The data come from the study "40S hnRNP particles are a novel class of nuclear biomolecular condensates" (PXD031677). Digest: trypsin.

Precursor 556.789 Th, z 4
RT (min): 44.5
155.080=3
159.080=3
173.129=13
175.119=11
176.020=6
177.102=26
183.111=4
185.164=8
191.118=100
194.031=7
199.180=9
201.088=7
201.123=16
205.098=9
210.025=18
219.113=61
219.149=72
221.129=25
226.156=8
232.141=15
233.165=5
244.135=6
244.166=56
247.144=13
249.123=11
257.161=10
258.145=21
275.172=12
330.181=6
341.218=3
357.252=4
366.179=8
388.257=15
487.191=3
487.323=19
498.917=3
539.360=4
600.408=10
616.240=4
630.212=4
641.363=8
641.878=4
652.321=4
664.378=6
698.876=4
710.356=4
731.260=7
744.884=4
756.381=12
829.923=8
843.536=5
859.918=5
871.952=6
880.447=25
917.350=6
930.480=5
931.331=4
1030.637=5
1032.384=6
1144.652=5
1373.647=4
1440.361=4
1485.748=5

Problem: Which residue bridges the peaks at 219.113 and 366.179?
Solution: The observed gap, 147.066, agrees with the residue mass of phenylalanine (F), 147.068.

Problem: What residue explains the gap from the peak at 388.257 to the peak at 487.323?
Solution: The gap amounts to 99.066; the matching residue is valine (V) at residue mass 99.068.

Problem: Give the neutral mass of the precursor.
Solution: M = (m/z − 1.00728) × 4 = 2223.127 Da.

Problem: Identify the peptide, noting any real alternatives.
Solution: FAFVTFDDHDSVDKIVIQK
Estimated confidence: confident, 99%

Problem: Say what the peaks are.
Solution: 275.172 (y2 +QK); 388.257 (y3 +I); 487.323 (y4 +V); 244.166 (y4 2+); 600.408 (y5 +I); 843.536 (y7 +DK); 1144.652 (y10 +DSV); 641.363 (y11 2+ +H); 698.876 (y12 2+ +D); 756.381 (y13 2+ +D); 829.923 (y14 2+ +F); 880.447 (y15 2+ +T); 219.113 (b2 +FA); 366.179 (b3 +F); 257.161 (y2-H2O); 258.145 (y2-NH3); 191.118 (a2); 173.129 (VT-CO internal); 183.111 (VT-H2O internal); 201.123 (VT internal); 219.149 (FV-CO internal); 221.129 (TF-CO internal); 247.144 (FV internal); 249.123 (TF internal); 341.218 (VIQ internal)

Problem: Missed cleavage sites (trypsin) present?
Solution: It contains 1, located after K14.

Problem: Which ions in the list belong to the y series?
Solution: y2, y3, y4, y5, y7, y10, y11, y12, y13, y14 and y15.

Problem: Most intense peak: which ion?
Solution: m/z 191.118: a2, the first 2 residues (FA), charge 1+, minus CO.

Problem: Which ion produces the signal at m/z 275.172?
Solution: That's y2 at m/z 275.172, in other words the last 2 residues (QK), charge 1+.